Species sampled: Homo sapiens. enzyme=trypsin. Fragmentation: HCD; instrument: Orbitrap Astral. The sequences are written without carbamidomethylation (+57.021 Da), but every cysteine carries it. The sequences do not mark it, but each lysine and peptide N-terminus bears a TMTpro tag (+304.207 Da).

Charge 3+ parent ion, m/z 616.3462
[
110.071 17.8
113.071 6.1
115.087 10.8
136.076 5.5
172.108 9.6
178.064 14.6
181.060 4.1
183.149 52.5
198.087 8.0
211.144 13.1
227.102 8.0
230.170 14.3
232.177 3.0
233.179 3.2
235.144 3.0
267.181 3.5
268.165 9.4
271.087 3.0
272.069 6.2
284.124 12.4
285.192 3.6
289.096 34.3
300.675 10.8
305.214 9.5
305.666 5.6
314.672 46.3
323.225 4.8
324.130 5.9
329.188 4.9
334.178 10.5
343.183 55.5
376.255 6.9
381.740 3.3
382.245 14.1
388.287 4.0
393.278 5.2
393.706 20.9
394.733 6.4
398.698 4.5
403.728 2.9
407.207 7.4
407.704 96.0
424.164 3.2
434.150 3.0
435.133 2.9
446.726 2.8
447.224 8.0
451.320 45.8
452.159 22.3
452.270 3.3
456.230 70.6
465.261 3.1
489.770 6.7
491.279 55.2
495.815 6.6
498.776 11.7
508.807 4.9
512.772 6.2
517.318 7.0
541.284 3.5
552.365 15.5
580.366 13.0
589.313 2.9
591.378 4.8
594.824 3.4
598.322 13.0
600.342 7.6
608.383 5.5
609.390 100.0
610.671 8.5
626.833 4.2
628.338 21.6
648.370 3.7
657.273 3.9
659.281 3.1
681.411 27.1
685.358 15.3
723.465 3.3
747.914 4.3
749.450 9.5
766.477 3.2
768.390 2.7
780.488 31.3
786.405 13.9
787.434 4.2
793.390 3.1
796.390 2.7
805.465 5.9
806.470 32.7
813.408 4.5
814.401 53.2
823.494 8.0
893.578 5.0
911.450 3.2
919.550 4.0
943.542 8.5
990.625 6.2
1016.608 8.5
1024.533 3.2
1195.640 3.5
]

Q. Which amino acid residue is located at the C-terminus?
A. Residue: lysine (K).

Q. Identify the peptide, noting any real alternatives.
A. ADHGEPIGR[Deamidated]GTK
Match confidence: highly likely, 90%

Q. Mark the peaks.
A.
451.320  y1
552.365  y2
609.390  y3
766.477  y4
823.494  y5
517.318  y7^2+
376.255  b1
491.279  b2
628.338  b3
314.672  b3^2+
685.358  b4
343.183  b4^2+
814.401  b5
407.704  b5^2+
911.450  b6
456.230  b6^2+
1024.533  b7
512.772  b7^2+
541.284  b8^2+
591.378  y3-18
749.450  y4-17
806.470  y5-17
919.550  y6-17
1016.608  y7-17
508.807  y7-17^2+
305.666  b3-18^2+
334.178  b4-18^2+
796.390  b5-18
398.698  b5-18^2+
447.224  b6-18^2+
600.342  a3
786.405  a5
610.671  prec-17^3+
183.149  PI-28 internal
211.144  PI internal
227.102  EP internal
268.165  PIG internal
284.124  GEP internal
324.130  HGE internal
110.071  immonium H
305.214  tag ion

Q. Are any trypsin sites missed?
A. None were missed.

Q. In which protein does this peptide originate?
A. Heat shock protein HSP 90-beta (HSP90AB1, P08238), residues 169 to 180 (other genes whose proteins hold it: 1).

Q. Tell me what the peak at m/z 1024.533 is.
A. The ion at m/z 1024.533 is b7, corresponding to the first 7 residues (ADHGEPI), charge 1+.

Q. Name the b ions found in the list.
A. b1, b2, b3, b4, b5, b6, b7 and b8.